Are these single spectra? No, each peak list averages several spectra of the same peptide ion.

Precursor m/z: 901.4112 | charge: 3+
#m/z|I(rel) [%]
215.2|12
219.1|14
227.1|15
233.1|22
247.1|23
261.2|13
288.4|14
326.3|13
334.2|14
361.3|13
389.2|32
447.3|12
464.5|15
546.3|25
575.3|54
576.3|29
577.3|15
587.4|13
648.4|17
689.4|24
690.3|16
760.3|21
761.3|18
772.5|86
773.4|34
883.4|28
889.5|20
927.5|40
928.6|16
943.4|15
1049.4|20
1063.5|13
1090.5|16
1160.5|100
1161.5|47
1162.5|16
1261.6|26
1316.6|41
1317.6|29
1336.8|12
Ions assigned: 447.3 [y4], 546.3 [y5], 772.5 [y7], 1063.5 [y9], 1160.5 [y10], 1261.6 [y11], 247.1 [b2], 943.4 [b8], 883.4 [y8-17], 219.1 [a2], 575.3 [a5], 773.4 [y7 M+1], 1161.5 [y10 M+1]
Call: N[Deamidated]MLENPGWYTAYTPYQPEVSQGR
Match confidence: 0.75
Alternative assignments: NMLEN[Deamidated]PGWYTAYTPYQPEVSQGR, 0.10
From protein: Glycine dehydrogenase (decarboxylating) (gcvP, P33195)
Location: 101-123

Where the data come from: Source species: Escherichia coli. Precursor fragmentation: HCD. Fragment tolerance: 0.5 m/z.